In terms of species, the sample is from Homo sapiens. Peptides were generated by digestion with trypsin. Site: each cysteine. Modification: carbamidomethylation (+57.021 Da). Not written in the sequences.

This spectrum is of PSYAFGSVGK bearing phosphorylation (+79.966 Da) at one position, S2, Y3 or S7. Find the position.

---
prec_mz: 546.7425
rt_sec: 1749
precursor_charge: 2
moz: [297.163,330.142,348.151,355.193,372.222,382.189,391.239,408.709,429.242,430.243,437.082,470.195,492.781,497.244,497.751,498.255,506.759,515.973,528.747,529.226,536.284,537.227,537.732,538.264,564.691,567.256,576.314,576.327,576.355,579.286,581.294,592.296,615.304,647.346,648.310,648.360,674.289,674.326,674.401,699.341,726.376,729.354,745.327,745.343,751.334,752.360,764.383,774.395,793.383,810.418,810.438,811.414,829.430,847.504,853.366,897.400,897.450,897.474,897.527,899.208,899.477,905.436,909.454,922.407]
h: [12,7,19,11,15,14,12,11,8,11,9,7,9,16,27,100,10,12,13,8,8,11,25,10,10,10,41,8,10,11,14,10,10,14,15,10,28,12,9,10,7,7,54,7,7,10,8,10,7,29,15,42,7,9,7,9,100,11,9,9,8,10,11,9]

Placement on S7 fits b3 at 348.151, y6 at 674.289 and y7 at 745.327; placement on Y3 does not. Ion evidence (b3 at 348.151, y6 at 674.289 and y7 at 745.327) fits S7, not S2. The modified residue is S7: PSYAFGS[+79.9663]VGK.

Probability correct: 99%
Peak assignments:
ion	m/z
y9-H3PO4	897.450
y7	745.327
y6-H3PO4	576.314
y8-H3PO4	810.418
y6	674.289
p-H3PO4++	497.751
p-H2O++	537.732
b3	348.151
y4-H3PO4	372.222
y7-H3PO4	647.346
y5-H3PO4	429.242
b3-H2O	330.142
y4	470.195